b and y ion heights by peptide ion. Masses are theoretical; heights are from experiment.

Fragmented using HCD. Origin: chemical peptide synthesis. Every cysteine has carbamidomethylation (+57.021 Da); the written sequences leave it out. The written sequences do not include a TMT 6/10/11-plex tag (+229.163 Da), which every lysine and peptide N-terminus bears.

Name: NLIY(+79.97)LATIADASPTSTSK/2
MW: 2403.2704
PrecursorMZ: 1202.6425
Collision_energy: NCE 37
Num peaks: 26
344.213 79 b1
376.276 40 y1
457.297 100 b2
463.308 35 y2
564.355 23 y3
570.381 84 b3
651.387 26 y4
752.435 5 y5
813.411 62 b4
849.488 83 y6
926.495 36 b5
936.520 28 y7
997.532 32 b6
1007.557 48 y8
1098.580 10 b7
1122.584 23 y9
1193.621 61 y10
1211.664 5 b8
1282.701 5 b9
1306.705 11 y11
1397.728 9 b10
1407.753 15 y12
1468.765 3 b11
1478.790 13 y13
1591.874 7 y14
1834.904 2 y15

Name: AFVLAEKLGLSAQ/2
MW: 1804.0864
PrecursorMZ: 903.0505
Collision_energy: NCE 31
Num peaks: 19
147.076 14 y1
301.207 43 b1
448.276 43 b2
547.344 50 b3
609.387 43 b7++
660.428 36 b4
665.929 50 b8++
694.439 57 b9++
731.465 21 b5
750.981 100 b10++
794.497 86 b11++
830.016 71 b12++
860.508 21 b6
945.593 21 y7
1074.636 14 y8
1145.673 29 y9
1258.757 21 y10
1357.825 7 y11
1504.894 7 y12

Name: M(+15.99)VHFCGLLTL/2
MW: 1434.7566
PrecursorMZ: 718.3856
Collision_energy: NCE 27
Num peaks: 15
233.150 7 y2
346.234 2 y3
460.720 8 b5++
476.274 2 b2
489.230 29 b6++
545.772 100 b7++
602.314 75 b8++
613.333 7 b3
652.838 26 b9++
676.370 2 y6
760.401 6 b4
920.432 3 b5
977.453 2 b6
1090.537 4 b7
1203.622 3 b8

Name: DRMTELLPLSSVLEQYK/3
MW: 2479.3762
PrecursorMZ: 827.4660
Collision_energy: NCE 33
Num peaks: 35
334.202 5 y3++
345.197 3 b1
367.197 10 b4++
376.276 60 y1
431.718 18 b5++
455.266 2 y5++
488.260 24 b6++
539.339 77 y2
544.802 69 b7++
593.329 35 b8++
649.871 39 b9++
667.398 71 y3
693.387 34 b10++
696.900 11 y10++
736.903 56 b11++
786.437 44 b12++
796.440 100 y4
842.979 34 b13++
862.429 8 b5
907.500 27 b14++
909.524 95 y5
971.529 16 b15++
975.513 16 b6
1008.593 15 y6
1053.061 3 b16++
1068.600 2 y16++
1088.597 60 b7
1095.625 16 y7
1182.657 23 y8
1295.741 5 y9
1298.734 6 b9
1385.766 3 b10
1392.794 16 y10
1472.798 5 b11
1571.866 5 b12

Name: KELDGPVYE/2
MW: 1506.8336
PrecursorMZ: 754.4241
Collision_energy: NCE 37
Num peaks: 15
148.060 4 y1
311.124 13 y2
472.794 100 b4++
501.305 57 b5++
507.245 1 y4
549.832 57 b6++
587.428 5 b1
599.366 22 b7++
680.897 3 b8++
716.471 6 b2
829.555 2 b3
944.582 12 b4
1001.603 7 b5
1098.656 2 b6
1197.724 2 b7